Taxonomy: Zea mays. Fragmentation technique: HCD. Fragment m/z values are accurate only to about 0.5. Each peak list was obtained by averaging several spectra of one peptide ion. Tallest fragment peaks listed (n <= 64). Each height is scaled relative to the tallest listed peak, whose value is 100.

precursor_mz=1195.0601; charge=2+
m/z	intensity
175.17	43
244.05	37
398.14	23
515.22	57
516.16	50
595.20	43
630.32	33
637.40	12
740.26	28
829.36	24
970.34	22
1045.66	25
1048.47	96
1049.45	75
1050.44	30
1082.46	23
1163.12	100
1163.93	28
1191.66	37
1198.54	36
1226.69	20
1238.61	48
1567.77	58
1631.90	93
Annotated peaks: [(1191.66, "y10"), (1631.90, "y14"), (970.34, "b8"), (1198.54, "b10 +EV"), (1567.77, "b14"), (398.14, "b3-NH3"), (740.26, "b6-H2O"), (1082.46, "b9-NH3")]
Proposed sequence: YHNEVDPDEVNALAQLM[Oxidation]TWK, 0.60